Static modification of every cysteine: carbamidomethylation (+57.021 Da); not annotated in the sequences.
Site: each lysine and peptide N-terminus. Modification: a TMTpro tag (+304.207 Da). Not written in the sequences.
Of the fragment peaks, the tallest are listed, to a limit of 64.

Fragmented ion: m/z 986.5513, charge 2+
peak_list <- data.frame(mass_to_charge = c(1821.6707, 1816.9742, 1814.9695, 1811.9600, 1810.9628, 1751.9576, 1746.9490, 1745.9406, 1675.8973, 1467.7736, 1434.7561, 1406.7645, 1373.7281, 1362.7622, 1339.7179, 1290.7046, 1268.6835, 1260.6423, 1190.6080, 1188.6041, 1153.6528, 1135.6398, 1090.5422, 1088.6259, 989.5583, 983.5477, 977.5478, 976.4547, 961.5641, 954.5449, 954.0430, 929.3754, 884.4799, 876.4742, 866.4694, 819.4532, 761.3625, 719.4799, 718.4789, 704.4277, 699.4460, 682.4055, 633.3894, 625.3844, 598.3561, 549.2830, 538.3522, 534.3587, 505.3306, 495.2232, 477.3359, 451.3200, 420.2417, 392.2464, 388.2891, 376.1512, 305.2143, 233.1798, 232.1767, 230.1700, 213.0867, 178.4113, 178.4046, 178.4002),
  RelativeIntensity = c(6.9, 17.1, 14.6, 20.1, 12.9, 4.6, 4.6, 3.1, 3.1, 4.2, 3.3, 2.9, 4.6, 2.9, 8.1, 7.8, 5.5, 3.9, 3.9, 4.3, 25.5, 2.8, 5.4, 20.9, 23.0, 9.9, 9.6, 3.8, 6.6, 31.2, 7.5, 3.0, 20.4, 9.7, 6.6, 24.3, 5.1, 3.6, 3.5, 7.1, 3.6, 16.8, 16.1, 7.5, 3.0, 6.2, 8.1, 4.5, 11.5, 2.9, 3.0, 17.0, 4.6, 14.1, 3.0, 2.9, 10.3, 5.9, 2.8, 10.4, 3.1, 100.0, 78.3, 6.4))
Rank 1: SIQADGLVW[+15.9949]GSSK, probable
Modified residues: oxidation on W9 | Elemental formula: C75[13C]14H144N18[15N]4O27 | Precursor error: -2.1 ppm | Matched intensity: 43% | Backbone bonds with an ion: 12 of 12 | Organism: Homo sapiens | Observed mass: 1971.088 Da | Residues whose order the peaks leave open: none
What each peak is: y1+ 451.3200 | y2+ 538.3522 | y3+ 625.3844 | y4+ 682.4055 | y5+ 884.4799 | y6+ 983.5477 | y8+ 1153.6528 | y9+ 1268.6835 | y10+ 1339.7179 | y11+ 1467.7736 | b1+ 392.2464 | b2+ 505.3306 | b3+ 633.3894 | b4+ 704.4277 | b5+ 819.4532 | b6+ 876.4742 | b7+ 989.5583 | b8+ 1088.6259 | b9+ 1290.7046 | b11+ 1434.7561 | y5-H2O+ 866.4694 | y8-H2O+ 1135.6398 | a2+ 477.3359 | a7+ 961.5641 | a11+ 1406.7645 | prec-H2O++ 977.5478 | whole tag 305.2143

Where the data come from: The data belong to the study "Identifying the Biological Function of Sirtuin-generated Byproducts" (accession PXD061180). The sample is from Homo sapiens. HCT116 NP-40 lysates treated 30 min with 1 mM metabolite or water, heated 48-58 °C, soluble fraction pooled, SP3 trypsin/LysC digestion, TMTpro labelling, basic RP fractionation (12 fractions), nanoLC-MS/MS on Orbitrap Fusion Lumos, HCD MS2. Recorded for this sample: strain: HCT116; material: cell lysate; extract: soluble fraction after 48-58 °C heat gradient; multiplexed treatments: water control, O-acetyl-ADP-ribose, ADP-ribose, nicotinamide, NAD, AMP (1 mM each). Cleavage enzyme: trypsin. Instrument and fragmentation method: Orbitrap Fusion Lumos, HCD.